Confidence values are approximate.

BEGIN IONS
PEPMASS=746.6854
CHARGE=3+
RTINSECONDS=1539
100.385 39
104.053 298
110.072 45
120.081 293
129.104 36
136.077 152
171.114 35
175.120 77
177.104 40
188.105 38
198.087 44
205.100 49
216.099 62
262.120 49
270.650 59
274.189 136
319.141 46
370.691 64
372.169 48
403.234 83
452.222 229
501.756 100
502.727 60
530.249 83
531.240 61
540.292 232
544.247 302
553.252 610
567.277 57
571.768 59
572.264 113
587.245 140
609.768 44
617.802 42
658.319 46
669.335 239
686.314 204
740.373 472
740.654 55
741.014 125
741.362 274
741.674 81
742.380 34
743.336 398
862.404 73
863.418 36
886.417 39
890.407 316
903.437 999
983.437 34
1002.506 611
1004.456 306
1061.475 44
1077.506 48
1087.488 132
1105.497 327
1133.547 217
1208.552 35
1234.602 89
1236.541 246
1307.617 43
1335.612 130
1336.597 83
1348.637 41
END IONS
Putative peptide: RGDEEVGFNTMVYAEHEVR
Probability: 0.99
Alternatives: none
Formula: C95H144N28O33S
Precursor error: +7.7 ppm
Explained intensity: 89%
Fragment assignments:
  104.053 imm(M)
  110.072 imm(H)
  120.081 imm(F)
  136.077 imm(Y)
  175.120 y1
  177.104 int GF-CO
  188.105 int NT-CO
  198.087 int NT-H2O
  205.100 int GF
  216.099 int NT
  262.120 int FN
  270.650 y4(2+)
  274.189 y2
  319.141 int GFN
  370.691 y6(2+)
  372.169 b7(2+)
  403.234 y3
  452.222 y7(2+)
  501.756 y8(2+)
  502.727 b9(2+)
  540.292 y4
  544.247 b10-H2O(2+)
  553.252 b10(2+)
  567.277 y9(2+)
  587.245 b5
  609.768 b11-H2O(2+)
  617.802 y10(2+)
  658.319 a6
  669.335 y5
  686.314 b6
  740.373 y6
  741.014 precursor-NH3(3+)
  743.336 b7
  862.404 a8
  886.417 y7-NH3
  890.407 b8
  903.437 y7
  1002.506 y8
  1004.456 b9
  1077.506 a10
  1087.488 b10-H2O
  1105.497 b10
  1133.547 y9
  1234.602 y10
  1236.541 b11
  1307.617 a12
  1335.612 b12
  1348.637 y11

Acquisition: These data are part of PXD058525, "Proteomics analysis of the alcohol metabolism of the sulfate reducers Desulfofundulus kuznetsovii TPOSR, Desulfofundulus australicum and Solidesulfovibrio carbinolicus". The peptides result from digestion with trypsin. Instrument: Orbitrap Exploris 480; fragmentation: HCD.